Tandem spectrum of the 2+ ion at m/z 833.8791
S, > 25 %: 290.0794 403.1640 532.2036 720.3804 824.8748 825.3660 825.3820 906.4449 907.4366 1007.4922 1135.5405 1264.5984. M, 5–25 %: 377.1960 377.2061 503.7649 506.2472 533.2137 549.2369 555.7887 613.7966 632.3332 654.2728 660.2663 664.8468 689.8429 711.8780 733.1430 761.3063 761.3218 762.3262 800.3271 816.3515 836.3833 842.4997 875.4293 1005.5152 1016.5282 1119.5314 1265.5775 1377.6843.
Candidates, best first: {"C[+57.0215]EIEQTGETLEETK": "99%"}
Modified residues: carbamidomethylation on C1 | Formula: C67H111N17O30S | Error: +2.0 ppm | Intensity explained: 67% | Cleavages seen: 8 of 13 | Protein match: Carboxypeptidase regulatory-like domain-containing protein (NEF87_005053, A0ABY6HZG1) | Protein positions: 1192-1205 | Stretches of unproven order: C1-E2, G7-E8, T9-L10, E12-K14
Annotation:
* 377.2061 = y3+
* 506.2472 = y4+
* 720.3804 = y6+
* 906.4449 = y8+
* 1007.4922 = y9+
* 1135.5405 = y10+
* 1264.5984 = y11+
* 1377.6843 = y12+
* 290.0794 = b2+
* 403.1640 = b3+
* 532.2036 = b4+
* 660.2663 = b5+
* 761.3063 = b6+
* 800.3271 = b7-H2O+
* 824.8748 = precursor-H2O++
* 825.3660 = precursor-NH3++
* 825.3820 = precursor-H2O++ iso1

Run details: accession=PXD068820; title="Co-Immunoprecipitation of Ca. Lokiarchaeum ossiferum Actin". Derived from Candidatus Lokiarchaeum ossiferum. The study asks which proteins interact with the archaeal actin homologue (Lokiactin) in the Asgard archaeon Candidatus Lokiarchaeum ossiferum, as part of work on actin-dependent protrusion dynamics and crawling motility. Formaldehyde-crosslinked enrichment cultures were lysed, and Lokiactin complexes were immunoprecipitated with an anti-Lokiactin antibody, with IgG beads as the negative control, in replicate pull-downs. Sample details: material: formaldehyde-crosslinked cell lysate; treatment: anti-Lokiactin antibody pull-down; extract: immunoprecipitation, on-bead digest. The digestion used trypsin. Analysis was carried out on timsTOF HT.